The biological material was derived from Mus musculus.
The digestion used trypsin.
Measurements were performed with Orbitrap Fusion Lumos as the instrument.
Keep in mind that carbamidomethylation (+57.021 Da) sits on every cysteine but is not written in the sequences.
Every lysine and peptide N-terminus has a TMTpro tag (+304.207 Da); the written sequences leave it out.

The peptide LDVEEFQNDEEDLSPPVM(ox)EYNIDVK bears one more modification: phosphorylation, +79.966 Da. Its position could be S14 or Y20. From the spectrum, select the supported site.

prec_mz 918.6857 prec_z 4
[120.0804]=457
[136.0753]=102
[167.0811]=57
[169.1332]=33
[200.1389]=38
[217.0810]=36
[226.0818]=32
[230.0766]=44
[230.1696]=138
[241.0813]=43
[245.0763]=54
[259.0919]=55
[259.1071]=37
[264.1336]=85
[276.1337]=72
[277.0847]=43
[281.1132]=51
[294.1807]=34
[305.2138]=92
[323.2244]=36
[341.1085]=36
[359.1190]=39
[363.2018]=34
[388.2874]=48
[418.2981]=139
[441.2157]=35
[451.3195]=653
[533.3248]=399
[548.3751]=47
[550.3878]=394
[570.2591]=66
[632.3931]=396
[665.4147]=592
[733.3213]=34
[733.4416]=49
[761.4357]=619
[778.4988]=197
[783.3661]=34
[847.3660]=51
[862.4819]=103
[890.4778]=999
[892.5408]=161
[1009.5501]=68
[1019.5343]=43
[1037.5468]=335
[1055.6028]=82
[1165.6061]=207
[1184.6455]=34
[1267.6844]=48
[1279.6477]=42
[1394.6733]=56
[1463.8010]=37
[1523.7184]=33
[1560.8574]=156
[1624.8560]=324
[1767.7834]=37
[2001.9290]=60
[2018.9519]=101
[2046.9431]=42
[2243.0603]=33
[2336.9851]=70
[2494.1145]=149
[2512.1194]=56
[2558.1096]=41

Site: S14. Peptide: LDVEEFQNDEEDLS(ph)PPVM(ox)EYNIDVK. The fragment evidence, y6 at 1055.6028, y7 at 1184.6455 and y11 at 1624.8560, agrees with S14 but not with Y20.

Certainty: 99%
Matched peaks: 451.3195 = y1 +K | 550.3878 = y2 +V | 665.4147 = y3 +D | 778.4988 = y4 +I | 892.5408 = y5 +N | 1055.6028 = y6 +Y | 1184.6455 = y7 +E | 1624.8560 = y11 | 418.2981 = b1 +L | 533.3248 = b2 +D | 632.3931 = b3 +V | 761.4357 = b4 +E | 890.4778 = b5 +E | 1037.5468 = b6 +F | 1165.6061 = b7 +Q | 1279.6477 = b8 +N | 1394.6733 = b9 +D | 1523.7184 = b10 +E | 1767.7834 = b12 +ED | 1267.6844 = y8-64 | 1463.8010 = y10-64 | 1560.8574 = y11-64 | 1019.5343 = b6-18 | 2046.9431 = b15-98 | 2243.0603 = b17-98 | 733.4416 = a4 | 862.4819 = a5 | 1009.5501 = a6 | 217.0810 = DE-28 internal | 230.0766 = ND internal | 241.0813 = EE-18 internal | 245.0763 = DE internal | 259.0919 = EE internal | 276.1337 = FQ internal | 277.0847 = M(ox)E internal | 294.1807 = PPV internal | 341.1085 = NDE-18 internal | 359.1190 = NDE internal | 441.2157 = PPVM(ox) internal | 570.2591 = PPVM(ox)E internal | 733.3213 = PPVM(ox)EY internal | 120.0804 = F immonium | 136.0753 = Y immonium | 305.2138 = cleaved tag